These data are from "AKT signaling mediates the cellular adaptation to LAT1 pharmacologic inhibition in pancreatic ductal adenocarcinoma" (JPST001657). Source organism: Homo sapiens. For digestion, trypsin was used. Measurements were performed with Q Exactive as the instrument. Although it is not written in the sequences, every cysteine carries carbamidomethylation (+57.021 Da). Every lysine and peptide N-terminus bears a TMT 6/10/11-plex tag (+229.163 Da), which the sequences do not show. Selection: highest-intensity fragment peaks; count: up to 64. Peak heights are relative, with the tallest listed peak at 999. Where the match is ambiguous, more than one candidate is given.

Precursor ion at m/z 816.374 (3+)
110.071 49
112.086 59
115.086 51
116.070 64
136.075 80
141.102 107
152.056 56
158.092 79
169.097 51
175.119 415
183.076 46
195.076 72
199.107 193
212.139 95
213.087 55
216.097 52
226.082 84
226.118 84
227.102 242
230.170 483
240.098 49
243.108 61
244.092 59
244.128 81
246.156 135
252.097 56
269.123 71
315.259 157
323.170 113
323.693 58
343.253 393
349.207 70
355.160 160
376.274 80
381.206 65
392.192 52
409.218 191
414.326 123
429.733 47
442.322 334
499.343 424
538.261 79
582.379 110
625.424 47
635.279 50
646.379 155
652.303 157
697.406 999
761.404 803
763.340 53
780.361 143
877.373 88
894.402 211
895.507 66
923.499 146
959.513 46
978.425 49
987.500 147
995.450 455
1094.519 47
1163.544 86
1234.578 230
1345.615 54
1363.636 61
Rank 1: LVGM[Oxidation]DPEQAS[Phospho]VTNQNEYAR
Conf.: 99%
Modified residues: oxidation on M4 and phosphorylation on S10; Explained intensity: 83%; Bond coverage: 15 of 18; Protein: Palmitoyltransferase ZDHHC20 (ZDHHC20, Q5W0Z9); Species: Homo sapiens; Order taken from the database: P6-E7, Q8-S10
Ions assigned: 175.12 -> y1, 246.16 -> y2, 409.22 -> y3, 538.26 -> y4, 652.30 -> y5, 780.36 -> y6, 894.40 -> y7, 995.45 -> y8, 1094.52 -> y9, 343.25 -> b1, 442.32 -> b2, 499.34 -> b3, 646.38 -> b4, 761.40 -> b5, 987.50 -> b7, 158.09 -> y1-NH3, 392.19 -> y3-NH3, 635.28 -> y5-NH3, 763.34 -> y6-NH3, 877.37 -> y7-NH3, 978.43 -> y8-NH3, 1163.54 -> y10-H3PO4, 1234.58 -> y11-H3PO4, 582.38 -> b4-CH4SO, 697.41 -> b5-CH4SO, 923.50 -> b7-CH4SO, 315.26 -> a1, 414.33 -> a2, 199.11 -> PE-CO internal, 213.09 -> DP internal, 216.10 -> TN internal, 226.08 -> NE-H2O internal, 227.10 -> PE internal, 243.11 -> NQ internal, 244.09 -> NE internal, 355.16 -> PEQ internal, 112.09 -> immonium R-NH3, 136.08 -> immonium Y, 230.17 -> whole tag